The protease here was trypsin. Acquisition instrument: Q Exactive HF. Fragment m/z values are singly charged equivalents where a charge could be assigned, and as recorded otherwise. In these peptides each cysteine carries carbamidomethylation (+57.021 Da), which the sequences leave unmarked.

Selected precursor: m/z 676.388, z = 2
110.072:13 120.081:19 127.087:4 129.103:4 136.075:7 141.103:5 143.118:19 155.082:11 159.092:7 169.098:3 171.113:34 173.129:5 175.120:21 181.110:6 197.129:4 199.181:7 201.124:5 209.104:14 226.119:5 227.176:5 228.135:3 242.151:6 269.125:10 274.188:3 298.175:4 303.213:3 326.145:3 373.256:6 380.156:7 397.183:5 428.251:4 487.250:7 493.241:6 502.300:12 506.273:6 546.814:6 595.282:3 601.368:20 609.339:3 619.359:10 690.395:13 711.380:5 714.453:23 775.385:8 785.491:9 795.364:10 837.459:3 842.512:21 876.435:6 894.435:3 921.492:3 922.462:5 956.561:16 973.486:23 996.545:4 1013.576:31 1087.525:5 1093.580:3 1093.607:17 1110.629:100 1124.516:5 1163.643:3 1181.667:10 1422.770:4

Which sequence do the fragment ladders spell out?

Precursor m/z 676.388, charge 2+, neutral mass 1350.761 Da.

y ions in order from the C-terminus, measured from water plus a proton (19.018):
y1 175.120: +156.102 = R
y2 274.188: +99.068 = V
y3 373.256: +99.068 = V
y4 502.300: +129.044 = E
y5 601.368: +99.068 = V
y6 714.453: +113.085 = L/I
y7 785.491: +71.038 = A
y8 842.512: +57.021 = G
y9 956.561: +114.049 = N
y10 1013.576: +57.015 = G
y11 1110.629: +97.053 = P
y12 1181.667: +71.038 = A
Interval from the last y ion to the full peptide (MH+): 170.10 = possibly A + V, or G + L/I

The b series goes from the N-terminus, and its starting value is a proton (1.007):
b2 171.113: +170.106 = possibly A + V, or G + L/I
b3 242.151: +71.038 = A

Result: [gap 170.106]APGNGALVEVVR, incomplete where a mass is shown. Read L as L or I.

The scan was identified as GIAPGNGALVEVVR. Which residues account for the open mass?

170.106 Da is GI, whose residues add up to 170.106.
Peptide mass: 1350.762 Da (calculated).

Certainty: very strong
Peak assignments: 127.087 -> internal PG-CO, 141.103 -> internal AP-CO, 143.118 -> a2, 155.082 -> internal PG, 169.098 -> internal AP, 171.113 -> b2, 175.120 -> y1, 226.119 -> internal APG, 242.151 -> b3, 269.125 -> internal PGN, 274.188 -> y2, 326.145 -> internal PGNG, 373.256 -> y3, 397.183 -> internal PGNGA, 493.241 -> b6-NH3, 502.300 -> y4, 546.814 -> y11-H2O 2+, 601.368 -> y5, 714.453 -> y6, 785.491 -> y7, 842.512 -> y8, 956.561 -> y9, 996.545 -> y10-NH3, 1013.576 -> y10, 1093.607 -> y11-NH3, 1110.629 -> y11, 1181.667 -> y12